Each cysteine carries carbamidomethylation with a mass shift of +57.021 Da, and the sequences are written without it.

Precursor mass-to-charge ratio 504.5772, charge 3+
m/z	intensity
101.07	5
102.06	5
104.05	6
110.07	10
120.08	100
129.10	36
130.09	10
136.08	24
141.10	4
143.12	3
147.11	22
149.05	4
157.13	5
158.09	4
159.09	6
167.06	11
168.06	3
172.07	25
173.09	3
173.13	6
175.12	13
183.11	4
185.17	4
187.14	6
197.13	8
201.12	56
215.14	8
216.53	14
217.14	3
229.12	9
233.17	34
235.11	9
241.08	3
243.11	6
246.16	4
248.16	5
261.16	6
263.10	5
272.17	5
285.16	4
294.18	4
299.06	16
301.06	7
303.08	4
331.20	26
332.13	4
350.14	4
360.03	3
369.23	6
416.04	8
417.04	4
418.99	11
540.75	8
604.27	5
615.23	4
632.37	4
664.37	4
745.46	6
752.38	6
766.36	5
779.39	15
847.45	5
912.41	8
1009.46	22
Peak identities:
147.11: y1
294.18: y2
752.38: y6
912.41: y7
1009.46: y8
540.75: y9²⁺
261.16: b2
129.10: y1-H2O
130.09: y1-NH3
233.17: a2
243.11: int(GNA)
285.16: int(LGN)
615.23: int(PCGHY)
110.07: immonium H
120.08: immonium F
136.08: immonium Y
Match: FLGNAPCGHYTFK (secure)
Mods: only the fixed ones
Chemical formula: C70H98N18O18S
Monoisotopic mass: 1510.7027 Da
Explained intensity: 44%

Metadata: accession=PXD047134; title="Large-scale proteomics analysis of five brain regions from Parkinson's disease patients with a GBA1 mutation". The sample originates from Homo sapiens. Experimental condition: material: brain tissue; clinical group: idiopathic Parkinson's disease. The proteins underwent trypsin digestion. Acquisition details: instrument Q Exactive HF, fragmentation HCD.